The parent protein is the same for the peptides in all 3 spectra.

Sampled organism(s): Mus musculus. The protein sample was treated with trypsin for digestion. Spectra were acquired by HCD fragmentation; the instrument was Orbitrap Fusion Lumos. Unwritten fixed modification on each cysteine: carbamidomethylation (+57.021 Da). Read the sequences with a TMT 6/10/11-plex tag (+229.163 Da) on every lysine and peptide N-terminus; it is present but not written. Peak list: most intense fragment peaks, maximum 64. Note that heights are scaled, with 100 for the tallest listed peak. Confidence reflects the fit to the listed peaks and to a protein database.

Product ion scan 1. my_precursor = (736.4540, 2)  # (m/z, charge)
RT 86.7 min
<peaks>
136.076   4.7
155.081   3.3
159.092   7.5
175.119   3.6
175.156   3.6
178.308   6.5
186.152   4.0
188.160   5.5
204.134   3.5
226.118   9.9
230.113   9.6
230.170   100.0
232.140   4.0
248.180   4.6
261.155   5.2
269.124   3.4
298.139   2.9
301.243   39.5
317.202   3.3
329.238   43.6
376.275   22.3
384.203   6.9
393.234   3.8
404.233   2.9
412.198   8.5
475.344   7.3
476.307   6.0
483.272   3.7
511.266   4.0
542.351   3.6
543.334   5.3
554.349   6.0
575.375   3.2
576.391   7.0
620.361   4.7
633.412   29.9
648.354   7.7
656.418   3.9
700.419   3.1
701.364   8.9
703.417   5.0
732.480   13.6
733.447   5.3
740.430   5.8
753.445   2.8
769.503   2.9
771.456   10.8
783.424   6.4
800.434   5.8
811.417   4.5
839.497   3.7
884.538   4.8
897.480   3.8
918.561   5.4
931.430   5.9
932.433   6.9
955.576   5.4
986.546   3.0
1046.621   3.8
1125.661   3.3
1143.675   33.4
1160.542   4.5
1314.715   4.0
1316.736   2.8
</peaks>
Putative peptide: VPGAWVGTVK
Estimated confidence: high, 99%
Peak assignments:
| m/z | ion |
|---|---|
| 230.170 | whole tag |
| 329.238 | b1 |
| 301.243 | a1 |
| 1143.675 | y9 |
| 633.412 | y4 |
| 376.275 | y1 |
| 732.480 | y5 |
| 226.118 | int(PGA) |
| 412.198 | int(PGAW) |
| 159.092 | immonium W |
| 475.344 | y2 |
| 576.391 | y3 |
| 554.349 | b4 |
| 740.430 | b5 |
| 918.561 | y6 |
| 511.266 | int(PGAWV) |
| 1046.621 | y8 |
| 839.497 | b6 |
| 1125.661 | y9-H2O |
| 155.081 | int(PG) |

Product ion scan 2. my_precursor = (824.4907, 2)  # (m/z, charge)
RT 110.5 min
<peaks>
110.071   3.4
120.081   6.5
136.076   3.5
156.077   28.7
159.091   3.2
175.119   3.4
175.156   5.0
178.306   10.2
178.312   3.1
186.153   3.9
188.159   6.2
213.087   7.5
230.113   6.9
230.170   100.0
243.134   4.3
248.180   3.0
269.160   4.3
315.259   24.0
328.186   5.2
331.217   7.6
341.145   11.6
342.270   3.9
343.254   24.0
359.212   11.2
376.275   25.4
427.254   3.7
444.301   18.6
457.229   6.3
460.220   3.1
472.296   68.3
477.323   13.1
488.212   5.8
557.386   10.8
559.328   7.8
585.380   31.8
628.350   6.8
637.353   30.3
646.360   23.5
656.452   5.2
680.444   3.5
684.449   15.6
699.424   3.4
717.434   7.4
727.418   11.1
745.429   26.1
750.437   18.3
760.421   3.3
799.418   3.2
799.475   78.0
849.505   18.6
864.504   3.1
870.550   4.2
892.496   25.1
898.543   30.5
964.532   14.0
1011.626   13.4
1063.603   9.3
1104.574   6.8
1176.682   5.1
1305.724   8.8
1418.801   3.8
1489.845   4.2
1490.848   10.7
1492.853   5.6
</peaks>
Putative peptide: IELVDVICTK
Estimated confidence: high, 99%
Peak assignments:
| m/z | ion |
|---|---|
| 230.170 | whole tag |
| 799.475 | b5 |
| 472.296 | b2 |
| 585.380 | b3 |
| 898.543 | b6 |
| 637.353 | y3 |
| 376.275 | y1 |
| 343.254 | b1 |
| 315.259 | a1 |
| 444.301 | a2 |
| 849.505 | y5 |
| 750.437 | y4 |
| 684.449 | b4 |
| 964.532 | y6 |
| 1011.626 | b7 |
| 477.323 | y2 |
| 557.386 | a3 |
| 1063.603 | y7 |
| 1305.724 | y9 |
| 457.229 | int(ELVD) |
| 656.452 | a4 |
| 328.186 | int(LVD) |
| 1176.682 | y8 |
| 243.134 | int(EL) |
| 870.550 | a6 |
| 427.254 | int(LVDV) |

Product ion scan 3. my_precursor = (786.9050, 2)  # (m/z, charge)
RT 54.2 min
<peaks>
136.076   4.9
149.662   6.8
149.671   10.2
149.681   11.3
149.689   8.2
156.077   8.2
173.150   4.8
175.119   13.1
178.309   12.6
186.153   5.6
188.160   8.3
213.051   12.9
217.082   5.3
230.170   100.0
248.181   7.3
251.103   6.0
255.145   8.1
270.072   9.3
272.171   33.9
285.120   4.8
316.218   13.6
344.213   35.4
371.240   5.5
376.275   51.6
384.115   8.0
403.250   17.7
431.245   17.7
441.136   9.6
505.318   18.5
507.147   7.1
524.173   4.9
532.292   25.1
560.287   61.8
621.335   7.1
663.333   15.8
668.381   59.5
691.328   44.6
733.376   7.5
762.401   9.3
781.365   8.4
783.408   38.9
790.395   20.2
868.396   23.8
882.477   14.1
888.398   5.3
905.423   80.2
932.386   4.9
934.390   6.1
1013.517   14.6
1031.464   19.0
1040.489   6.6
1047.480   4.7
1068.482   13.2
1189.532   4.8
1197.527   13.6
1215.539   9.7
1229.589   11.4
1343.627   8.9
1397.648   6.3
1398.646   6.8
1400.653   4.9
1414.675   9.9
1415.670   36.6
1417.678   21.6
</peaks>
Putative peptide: NSEMVDYEK
Estimated confidence: high, 99%
Peak assignments:
| m/z | ion |
|---|---|
| 230.170 | whole tag |
| 905.423 | b6 |
| 560.287 | b3 |
| 668.381 | y3 |
| 376.275 | y1 |
| 691.328 | b4 |
| 783.408 | y4 |
| 344.213 | b1 |
| 532.292 | a3 |
| 790.395 | b5 |
| 505.318 | y2 |
| 431.245 | b2 |
| 403.250 | a2 |
| 663.333 | a4 |
| 1013.517 | y6 |
| 882.477 | y5 |
| 1197.527 | b8 |
| 316.218 | a1 |
| 1068.482 | b7 |
| 1229.589 | y8 |
| 762.401 | a5 |
| 1040.489 | a7 |
| 217.082 | int(SE) |
| 888.398 | b6-NH3 |
| 136.076 | immonium Y |

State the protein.
Cadherin-related family member 2 (Cdhr2, E9Q7P9).

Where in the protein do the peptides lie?
NSEMVDYEK (435-443), VPGAWVGTVK (707-716), IELVDVICTK (843-852).

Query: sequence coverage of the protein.
Residue count: 29 covered of 1308 total (2%).